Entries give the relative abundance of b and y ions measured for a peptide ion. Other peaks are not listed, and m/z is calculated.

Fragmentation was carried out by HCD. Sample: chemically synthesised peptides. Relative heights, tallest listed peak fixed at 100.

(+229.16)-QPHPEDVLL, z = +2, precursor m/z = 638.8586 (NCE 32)
1) m/z:245.186; rel:3; label:y2
2) m/z:345.200; rel:1; label:b4^2
3) m/z:358.229; rel:6; label:b1
4) m/z:409.722; rel:12; label:b5^2
5) m/z:455.282; rel:1; label:b2
6) m/z:467.235; rel:100; label:b6^2
7) m/z:516.769; rel:70; label:b7^2
8) m/z:573.311; rel:16; label:b8^2
9) m/z:592.340; rel:32; label:b3
10) m/z:685.377; rel:3; label:y6
11) m/z:933.463; rel:3; label:b6
12) m/z:1032.531; rel:2; label:b7

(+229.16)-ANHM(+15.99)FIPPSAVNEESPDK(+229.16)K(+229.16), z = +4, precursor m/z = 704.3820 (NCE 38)
1) m/z:276.658; rel:47; label:b3^2
2) m/z:301.207; rel:2; label:b1
3) m/z:350.176; rel:100; label:b4^2
4) m/z:367.270; rel:14; label:y2^2
5) m/z:376.276; rel:9; label:y1
6) m/z:415.250; rel:12; label:b2
7) m/z:423.710; rel:43; label:b5^2
8) m/z:473.310; rel:8; label:y4^2
9) m/z:480.252; rel:3; label:b6^2
10) m/z:516.826; rel:10; label:y5^2
11) m/z:552.309; rel:24; label:b3
12) m/z:581.348; rel:7; label:y6^2
13) m/z:586.993; rel:5; label:y12^3
14) m/z:619.344; rel:21; label:y13^3
15) m/z:645.869; rel:6; label:y7^2
16) m/z:699.345; rel:6; label:b4
17) m/z:702.890; rel:13; label:y8^2
18) m/z:733.534; rel:10; label:y2
19) m/z:752.425; rel:5; label:y9^2
20) m/z:787.943; rel:5; label:y10^2
21) m/z:831.459; rel:8; label:y11^2
22) m/z:846.413; rel:8; label:b5
23) m/z:879.986; rel:15; label:y12^2
24) m/z:928.512; rel:24; label:y13^2
25) m/z:945.613; rel:5; label:y4
26) m/z:959.497; rel:4; label:b6
27) m/z:1032.645; rel:4; label:y5
28) m/z:1161.688; rel:3; label:y6
29) m/z:1290.731; rel:2; label:y7
30) m/z:1404.773; rel:2; label:y8

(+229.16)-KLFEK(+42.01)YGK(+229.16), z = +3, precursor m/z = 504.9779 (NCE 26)
1) m/z:298.684; rel:10; label:y3^2
2) m/z:374.234; rel:2; label:b4^2
3) m/z:376.276; rel:14; label:y1
4) m/z:383.737; rel:16; label:y4^2
5) m/z:433.297; rel:100; label:y2
6) m/z:448.258; rel:2; label:y5^2
7) m/z:459.287; rel:27; label:b5^2
8) m/z:471.349; rel:30; label:b2
9) m/z:521.792; rel:2; label:y6^2
10) m/z:540.818; rel:8; label:b6^2
11) m/z:569.329; rel:1; label:b7^2
12) m/z:596.361; rel:75; label:y3
13) m/z:618.418; rel:20; label:b3
14) m/z:747.460; rel:16; label:b4
15) m/z:766.466; rel:10; label:y4
16) m/z:895.509; rel:2; label:y5
17) m/z:917.566; rel:11; label:b5

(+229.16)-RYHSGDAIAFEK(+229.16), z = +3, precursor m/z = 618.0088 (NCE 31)
1) m/z:326.697; rel:3; label:y3^2
2) m/z:343.700; rel:2; label:b3^2
3) m/z:376.276; rel:22; label:y1
4) m/z:386.271; rel:2; label:b1
5) m/z:387.216; rel:2; label:b4^2
6) m/z:415.727; rel:2; label:b5^2
7) m/z:473.241; rel:100; label:b6^2
8) m/z:505.318; rel:28; label:y2
9) m/z:508.759; rel:51; label:b7^2
10) m/z:565.301; rel:57; label:b8^2
11) m/z:600.820; rel:47; label:b9^2
12) m/z:652.387; rel:42; label:y3
13) m/z:674.354; rel:14; label:b10^2
14) m/z:686.394; rel:2; label:b3
15) m/z:723.424; rel:56; label:y4
16) m/z:738.875; rel:9; label:b11^2
17) m/z:830.447; rel:2; label:b5
18) m/z:836.508; rel:8; label:y5
19) m/z:907.545; rel:26; label:y6
20) m/z:945.474; rel:6; label:b6
21) m/z:1016.511; rel:8; label:b7
22) m/z:1129.595; rel:4; label:b8
23) m/z:1166.625; rel:2; label:y9
24) m/z:1200.632; rel:3; label:b9

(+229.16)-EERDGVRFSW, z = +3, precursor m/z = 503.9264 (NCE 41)
1) m/z:205.097; rel:76; label:y1
2) m/z:292.129; rel:34; label:y2
3) m/z:322.682; rel:39; label:b3^2
4) m/z:359.213; rel:100; label:b1
5) m/z:380.195; rel:49; label:b4^2
6) m/z:408.706; rel:55; label:b5^2
7) m/z:458.240; rel:45; label:b6^2
8) m/z:488.255; rel:78; label:b2
9) m/z:511.762; rel:15; label:y8^2
10) m/z:576.283; rel:40; label:y9^2
11) m/z:595.299; rel:24; label:y4
12) m/z:609.825; rel:13; label:b8^2
13) m/z:653.341; rel:13; label:b9^2
14) m/z:694.367; rel:15; label:y5
15) m/z:751.389; rel:87; label:y6
16) m/z:866.416; rel:48; label:y7
17) m/z:915.473; rel:18; label:b6

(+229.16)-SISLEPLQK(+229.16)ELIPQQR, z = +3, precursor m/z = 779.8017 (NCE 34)
1) m/z:175.119; rel:41; label:y1
2) m/z:317.202; rel:35; label:b1
3) m/z:430.286; rel:24; label:b2
4) m/z:517.318; rel:12; label:b3
5) m/z:528.289; rel:100; label:y4
6) m/z:620.882; rel:12; label:y8^2
7) m/z:630.402; rel:18; label:b4
8) m/z:641.373; rel:12; label:y5
9) m/z:684.912; rel:12; label:y9^2
10) m/z:727.953; rel:18; label:b9^2
11) m/z:754.457; rel:18; label:y6
12) m/z:759.445; rel:65; label:b5
13) m/z:789.980; rel:88; label:y11^2
14) m/z:792.474; rel:41; label:b10^2
15) m/z:849.016; rel:47; label:b11^2
16) m/z:854.501; rel:6; label:y12^2
17) m/z:883.500; rel:12; label:y7
18) m/z:905.558; rel:59; label:b12^2
19) m/z:954.559; rel:12; label:y14^2
20) m/z:1011.101; rel:12; label:y15^2
21) m/z:1082.143; rel:12; label:b15^2

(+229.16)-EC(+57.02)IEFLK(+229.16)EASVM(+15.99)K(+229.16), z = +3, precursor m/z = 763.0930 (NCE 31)
1) m/z:359.213; rel:39; label:b1
2) m/z:376.276; rel:30; label:y1
3) m/z:519.243; rel:19; label:b2
4) m/z:523.311; rel:19; label:y2
5) m/z:622.380; rel:15; label:y3
6) m/z:632.328; rel:19; label:b3
7) m/z:633.878; rel:15; label:y7^2
8) m/z:689.894; rel:63; label:b7^2
9) m/z:709.412; rel:31; label:y4
10) m/z:754.415; rel:100; label:b8^2
11) m/z:761.370; rel:39; label:b4
12) m/z:780.449; rel:28; label:y5
13) m/z:789.934; rel:75; label:b9^2
14) m/z:828.476; rel:16; label:y10^2
15) m/z:833.450; rel:52; label:b10^2
16) m/z:882.984; rel:36; label:b11^2
17) m/z:885.018; rel:9; label:y11^2
18) m/z:908.439; rel:21; label:b5
19) m/z:909.491; rel:18; label:y6
20) m/z:956.502; rel:19; label:b12^2
21) m/z:965.033; rel:24; label:y12^2
22) m/z:1021.523; rel:24; label:b6
23) m/z:1578.860; rel:4; label:b9
24) m/z:1665.892; rel:3; label:b10

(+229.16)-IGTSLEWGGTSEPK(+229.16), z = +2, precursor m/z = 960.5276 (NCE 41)
1) m/z:343.254; rel:23; label:b1
2) m/z:376.276; rel:17; label:y1
3) m/z:400.276; rel:15; label:b2
4) m/z:473.328; rel:100; label:y2
5) m/z:501.323; rel:17; label:b3
6) m/z:588.355; rel:30; label:b4
7) m/z:602.371; rel:4; label:y3
8) m/z:689.403; rel:5; label:y4
9) m/z:701.440; rel:15; label:b5
10) m/z:790.451; rel:2; label:y5
11) m/z:830.482; rel:28; label:b6
12) m/z:847.472; rel:3; label:y6
13) m/z:904.494; rel:6; label:y7
14) m/z:1016.561; rel:4; label:b7
15) m/z:1073.583; rel:4; label:b8
16) m/z:1090.573; rel:3; label:y8
17) m/z:1130.604; rel:3; label:b9
18) m/z:1219.616; rel:1; label:y9
19) m/z:1231.652; rel:1; label:b10
20) m/z:1318.684; rel:1; label:b11
21) m/z:1419.732; rel:1; label:y11

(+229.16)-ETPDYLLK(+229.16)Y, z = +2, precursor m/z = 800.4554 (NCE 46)
1) m/z:359.213; rel:90; label:b1
2) m/z:460.260; rel:42; label:b2
3) m/z:539.339; rel:26; label:y2
4) m/z:557.313; rel:1; label:b3
5) m/z:652.423; rel:14; label:y3
6) m/z:672.340; rel:100; label:b4
7) m/z:765.507; rel:6; label:y4
8) m/z:835.404; rel:24; label:b5
9) m/z:928.570; rel:5; label:y5
10) m/z:948.488; rel:10; label:b6
11) m/z:1043.597; rel:1; label:y6
12) m/z:1061.572; rel:2; label:b7
13) m/z:1140.650; rel:2; label:y7

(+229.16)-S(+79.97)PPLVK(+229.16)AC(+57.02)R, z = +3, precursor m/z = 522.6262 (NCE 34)
1) m/z:175.119; rel:16; label:y1
2) m/z:335.150; rel:1; label:y2
3) m/z:382.226; rel:1; label:y4^2
4) m/z:397.169; rel:36; label:b1
5) m/z:406.187; rel:2; label:y3
6) m/z:431.760; rel:2; label:y5^2
7) m/z:488.302; rel:2; label:y6^2
8) m/z:536.829; rel:14; label:y7^2
9) m/z:580.846; rel:4; label:b6^2
10) m/z:585.355; rel:100; label:y8^2
11) m/z:616.364; rel:2; label:b7^2
12) m/z:696.380; rel:2; label:b8^2
13) m/z:704.358; rel:2; label:b4
14) m/z:1072.650; rel:2; label:y7